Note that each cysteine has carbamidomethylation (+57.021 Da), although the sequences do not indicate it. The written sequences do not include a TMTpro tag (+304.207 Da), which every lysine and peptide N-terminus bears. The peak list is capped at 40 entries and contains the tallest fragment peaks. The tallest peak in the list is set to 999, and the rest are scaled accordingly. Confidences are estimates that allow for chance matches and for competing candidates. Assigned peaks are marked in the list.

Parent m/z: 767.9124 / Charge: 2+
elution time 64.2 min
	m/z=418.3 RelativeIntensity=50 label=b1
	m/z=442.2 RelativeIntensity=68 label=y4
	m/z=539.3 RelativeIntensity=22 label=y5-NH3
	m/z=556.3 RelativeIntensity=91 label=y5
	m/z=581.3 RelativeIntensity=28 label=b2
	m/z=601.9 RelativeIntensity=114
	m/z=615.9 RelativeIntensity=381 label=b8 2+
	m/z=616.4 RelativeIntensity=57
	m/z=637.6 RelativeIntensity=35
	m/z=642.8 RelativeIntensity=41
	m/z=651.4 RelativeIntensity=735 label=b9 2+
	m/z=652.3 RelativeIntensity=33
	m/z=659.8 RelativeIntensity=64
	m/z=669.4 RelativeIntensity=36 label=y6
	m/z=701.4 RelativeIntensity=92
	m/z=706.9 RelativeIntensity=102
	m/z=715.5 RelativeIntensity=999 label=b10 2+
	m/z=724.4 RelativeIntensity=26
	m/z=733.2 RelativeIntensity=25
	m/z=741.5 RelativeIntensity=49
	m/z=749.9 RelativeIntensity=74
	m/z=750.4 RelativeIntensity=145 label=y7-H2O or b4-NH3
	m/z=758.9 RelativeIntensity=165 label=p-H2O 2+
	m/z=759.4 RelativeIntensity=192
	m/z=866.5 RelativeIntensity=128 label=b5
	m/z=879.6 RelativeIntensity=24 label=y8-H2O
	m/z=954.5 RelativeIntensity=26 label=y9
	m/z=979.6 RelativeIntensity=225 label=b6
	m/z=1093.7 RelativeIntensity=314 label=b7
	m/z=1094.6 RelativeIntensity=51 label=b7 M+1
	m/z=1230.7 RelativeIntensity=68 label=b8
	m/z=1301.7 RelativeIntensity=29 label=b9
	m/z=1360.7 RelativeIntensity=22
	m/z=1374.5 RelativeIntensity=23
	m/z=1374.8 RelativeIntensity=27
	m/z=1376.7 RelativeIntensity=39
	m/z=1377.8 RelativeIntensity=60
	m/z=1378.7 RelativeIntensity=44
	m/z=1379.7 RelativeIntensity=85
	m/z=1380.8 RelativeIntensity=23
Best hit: LYGEVINHAQS
Estimated confidence: 99%
Molecular formula: C62[13C]7H108N16[15N]2O21; Cleavages seen: 8 of 10; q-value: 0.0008; Taxon: Streptomyces formicae; Precursor neutral mass: 1533.810 Da

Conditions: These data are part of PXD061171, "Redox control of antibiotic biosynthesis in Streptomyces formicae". The sample analysed here came from Streptomyces formicae. The study examines how the formicamycin biosynthetic gene cluster in Streptomyces formicae is regulated by its pathway-specific regulators, including the redox-sensitive MarR-family repressor ForJ. Whole-cell proteomics compared wild type with a forJ deletion mutant grown on solid medium, using TMT16plex multiplexing with high-pH reversed-phase fractionation. Conditions of this sample: material: whole-cell biomass; medium: SFM agar; time: 5 days growth. Digestion: trypsin. These are CID spectra acquired on Orbitrap Eclipse. Fragments were measured at unit resolution, so match them within 0.5 m/z.